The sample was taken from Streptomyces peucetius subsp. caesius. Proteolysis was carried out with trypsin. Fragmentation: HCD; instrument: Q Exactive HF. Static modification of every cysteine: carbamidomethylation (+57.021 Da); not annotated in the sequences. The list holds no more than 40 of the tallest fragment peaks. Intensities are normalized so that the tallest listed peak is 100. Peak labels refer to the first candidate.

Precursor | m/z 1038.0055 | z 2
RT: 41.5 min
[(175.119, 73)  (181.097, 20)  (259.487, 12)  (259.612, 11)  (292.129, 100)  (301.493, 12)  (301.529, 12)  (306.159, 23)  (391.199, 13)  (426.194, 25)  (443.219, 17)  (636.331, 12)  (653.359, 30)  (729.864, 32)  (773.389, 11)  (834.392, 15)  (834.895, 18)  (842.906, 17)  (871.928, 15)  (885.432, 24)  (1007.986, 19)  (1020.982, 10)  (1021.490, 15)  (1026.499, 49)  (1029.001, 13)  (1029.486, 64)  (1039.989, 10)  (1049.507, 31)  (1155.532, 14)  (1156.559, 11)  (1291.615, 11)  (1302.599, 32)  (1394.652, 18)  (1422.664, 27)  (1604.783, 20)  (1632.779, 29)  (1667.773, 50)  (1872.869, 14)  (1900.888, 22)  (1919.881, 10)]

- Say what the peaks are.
  292.129 = b2 | 175.119 = y1 | 1029.486 = prec-NH3(2+) | 1667.773 = y14-NH3 | 1026.499 = y9 | 1302.599 = y11 | 729.864 = y12(2+) | 1049.507 = b8 | 653.359 = y5 | 1632.779 = b14 | 1422.664 = b12 | 426.194 = y3-NH3 | 885.432 = b15(2+) | 306.159 = y2 | 1900.888 = b16 | 1604.783 = a14 | 834.895 = y14-NH3(2+) isotope | 1394.652 = a12 | 842.906 = y14(2+) | 443.219 = y3 | 834.392 = y14-NH3(2+) | 1155.532 = y10 | 1029.001 = prec-H2O(2+) | 391.199 = b3 | 636.331 = y5-NH3 | 1291.615 = b11 | 773.389 = b6

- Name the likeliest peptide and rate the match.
  YQVPERFEGGQMPLHMR
Probability correct: 99%
Other possibilities: n/a